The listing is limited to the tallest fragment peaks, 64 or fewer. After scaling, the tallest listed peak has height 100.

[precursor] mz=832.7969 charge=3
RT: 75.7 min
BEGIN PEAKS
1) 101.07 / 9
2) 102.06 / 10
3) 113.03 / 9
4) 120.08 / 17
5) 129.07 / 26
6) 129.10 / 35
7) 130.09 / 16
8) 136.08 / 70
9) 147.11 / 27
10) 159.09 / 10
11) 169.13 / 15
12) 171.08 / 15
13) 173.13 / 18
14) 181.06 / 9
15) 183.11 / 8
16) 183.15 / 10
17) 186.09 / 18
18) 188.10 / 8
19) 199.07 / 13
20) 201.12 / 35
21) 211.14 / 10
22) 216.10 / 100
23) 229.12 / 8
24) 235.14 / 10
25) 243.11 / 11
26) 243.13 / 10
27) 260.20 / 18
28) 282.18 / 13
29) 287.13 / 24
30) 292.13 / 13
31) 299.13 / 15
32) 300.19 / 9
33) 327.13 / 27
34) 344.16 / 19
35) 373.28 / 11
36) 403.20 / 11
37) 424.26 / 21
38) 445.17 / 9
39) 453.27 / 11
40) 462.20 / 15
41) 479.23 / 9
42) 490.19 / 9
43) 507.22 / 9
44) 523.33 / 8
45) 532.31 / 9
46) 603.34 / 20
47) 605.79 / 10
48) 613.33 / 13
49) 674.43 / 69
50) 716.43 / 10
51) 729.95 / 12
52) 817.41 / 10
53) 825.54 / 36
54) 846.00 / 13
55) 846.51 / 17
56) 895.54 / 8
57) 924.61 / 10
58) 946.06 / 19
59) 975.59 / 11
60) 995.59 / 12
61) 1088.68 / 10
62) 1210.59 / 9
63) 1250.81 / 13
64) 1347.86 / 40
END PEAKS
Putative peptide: TNAGYVTVVDEPPTKVPIIELIK (confidence 90%)
Modifications: none | Elemental formula: C115H190N26O35 | Calculated monoisotopic mass: 2495.3887 Da | Error: -7.9 ppm | Cleavages seen: 14 of 22 | Protein: Slender lobes-like protein (CG12592, Q9VGZ8) | Position in protein: 580-602 | Organism: Drosophila melanogaster | Residues whose order the peaks leave open: T1-N2, V9-E11, P13-K15, P17-E20
Peak annotations:
| m/z | ion |
|---|---|
| 101.07 | internal AG-CO |
| 102.06 | Imm-E |
| 129.07 | internal AG |
| 129.10 | y1-H2O |
| 130.09 | y1-NH3 |
| 136.08 | Imm-Y |
| 147.11 | y1 |
| 173.13 | internal VT-CO |
| 183.11 | internal VT-H2O |
| 183.15 | internal PI-CO |
| 186.09 | internal NA |
| 188.10 | a2 |
| 199.07 | b2-NH3 |
| 201.12 | internal VT |
| 211.14 | internal PI |
| 216.10 | b2 |
| 243.11 | internal NAG |
| 243.13 | internal IE |
| 260.20 | y2 |
| 282.18 | internal VTV-H2O |
| 287.13 | b3 |
| 292.13 | internal AGY |
| 300.19 | internal VTV |
| 327.13 | b4-NH3 |
| 344.16 | b4 |
| 373.28 | y3 |
| 424.26 | internal PPTK |
| 453.27 | internal PIIE |
| 479.23 | a5 |
| 490.19 | b5-NH3 |
| 507.22 | b5 |
| 523.33 | internal PPTKV |
| 674.43 | y12++ |
| 729.95 | y13-H2O++ |
| 825.54 | y7 |
| 846.00 | y15++ |
| 846.51 | y15++ M+1 |
| 895.54 | y16++ |
| 924.61 | y8 |
| 946.06 | y17++ |
| 995.59 | y18++ |
| 1250.81 | y11 |
| 1347.86 | y12 |

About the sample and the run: The sample derives from Drosophila melanogaster. The enzyme used for digestion was trypsin. Peptides were fragmented with HCD and the spectra were recorded on Q Exactive.